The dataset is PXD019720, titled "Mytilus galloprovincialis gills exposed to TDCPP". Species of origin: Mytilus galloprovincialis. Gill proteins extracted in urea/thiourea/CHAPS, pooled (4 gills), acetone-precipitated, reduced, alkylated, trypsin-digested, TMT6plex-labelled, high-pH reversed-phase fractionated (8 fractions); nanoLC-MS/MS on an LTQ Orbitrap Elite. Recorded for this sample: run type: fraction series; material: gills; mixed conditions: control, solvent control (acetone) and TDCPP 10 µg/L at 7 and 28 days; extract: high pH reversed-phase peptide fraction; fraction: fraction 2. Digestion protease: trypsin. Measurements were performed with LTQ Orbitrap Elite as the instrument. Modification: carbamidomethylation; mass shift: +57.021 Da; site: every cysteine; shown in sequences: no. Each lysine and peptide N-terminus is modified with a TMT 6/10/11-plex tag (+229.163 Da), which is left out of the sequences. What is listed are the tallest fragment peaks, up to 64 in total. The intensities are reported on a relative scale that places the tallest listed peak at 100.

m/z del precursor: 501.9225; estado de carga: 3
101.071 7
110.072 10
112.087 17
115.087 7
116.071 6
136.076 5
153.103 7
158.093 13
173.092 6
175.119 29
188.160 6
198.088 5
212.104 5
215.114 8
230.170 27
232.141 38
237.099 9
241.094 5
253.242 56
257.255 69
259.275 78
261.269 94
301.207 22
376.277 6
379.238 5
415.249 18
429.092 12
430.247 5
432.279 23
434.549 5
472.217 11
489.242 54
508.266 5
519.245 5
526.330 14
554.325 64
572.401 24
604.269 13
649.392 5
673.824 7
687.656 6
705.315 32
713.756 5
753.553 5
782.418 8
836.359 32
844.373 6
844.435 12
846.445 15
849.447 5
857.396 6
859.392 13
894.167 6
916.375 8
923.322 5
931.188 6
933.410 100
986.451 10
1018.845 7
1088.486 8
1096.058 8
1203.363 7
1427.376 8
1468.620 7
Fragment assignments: 101.071 is imm Q | 112.087 is imm R-NH3 | 158.093 is y1-NH3+ | 175.119 is y1+ | 215.114 is y2-NH3+ | 230.170 is whole tag | 232.141 is y2+ | 301.207 is b1+ | 415.249 is b2+ | 472.217 is y4-NH3+ | 489.242 is y4+ | 508.266 is b7++ | 554.325 is b3-NH3+ | 604.269 is y5+ | 705.315 is y6+ | 782.418 is b5-NH3+ | 836.359 is y7+ | 916.375 is y8-NH3+ | 933.410 is y8+
Match: ANRPMTDQEGR [almost certain]
PTMs: only the fixed ones; Molecular formula: C57[13C]4H103N20[15N]O21S; Error: -0.4 ppm; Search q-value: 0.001; Protein: U5 small nuclear ribonucleoprotein 200 kDa helicase (MGAL_10B073814, A0A8B6CVL6); Position in protein: 1700-1710; Protein's organism: Mytilus galloprovincialis